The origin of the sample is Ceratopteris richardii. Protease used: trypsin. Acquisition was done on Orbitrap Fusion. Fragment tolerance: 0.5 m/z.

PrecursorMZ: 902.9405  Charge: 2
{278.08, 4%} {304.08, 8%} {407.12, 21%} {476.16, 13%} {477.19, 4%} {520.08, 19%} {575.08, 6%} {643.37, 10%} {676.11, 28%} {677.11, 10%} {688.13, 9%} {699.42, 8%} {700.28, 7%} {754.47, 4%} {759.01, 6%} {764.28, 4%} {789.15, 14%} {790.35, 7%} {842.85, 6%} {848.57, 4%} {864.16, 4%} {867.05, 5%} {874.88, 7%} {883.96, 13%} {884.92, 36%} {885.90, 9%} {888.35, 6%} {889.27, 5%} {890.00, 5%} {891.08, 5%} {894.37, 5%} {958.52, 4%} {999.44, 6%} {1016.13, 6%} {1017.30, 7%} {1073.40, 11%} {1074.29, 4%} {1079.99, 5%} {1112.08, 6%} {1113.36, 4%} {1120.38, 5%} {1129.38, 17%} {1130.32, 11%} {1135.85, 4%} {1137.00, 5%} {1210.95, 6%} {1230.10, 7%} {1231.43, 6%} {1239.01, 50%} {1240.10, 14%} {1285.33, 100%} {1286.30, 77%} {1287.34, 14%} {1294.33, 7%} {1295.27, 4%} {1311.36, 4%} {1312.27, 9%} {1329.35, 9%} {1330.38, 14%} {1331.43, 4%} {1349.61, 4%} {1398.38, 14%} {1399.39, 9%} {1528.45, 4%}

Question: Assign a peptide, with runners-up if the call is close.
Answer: NYELPDGQVITVGDER
Chance of being right: 0.99

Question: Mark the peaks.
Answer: 1285.33 = y12, 1286.30 = y12 M+1, 676.11 = y6, 407.12 = b3, 520.08 = b4, 1129.38 = b10, 789.15 = b7 or y7, 1398.38 = y13, 476.16 = y4, 1130.32 = b10 M+1, 1073.40 = y10, 677.11 = y6 M+1, 643.37 = y12++, 1399.39 = y13 M+1, 1329.35 = b12, 304.08 = y2, 575.08 = y5, 888.35 = y8, 764.28 = y14++, 1074.29 = y10 M+1, 477.19 = y4 M+1, 1311.36 = b12-H2O, 278.08 = b2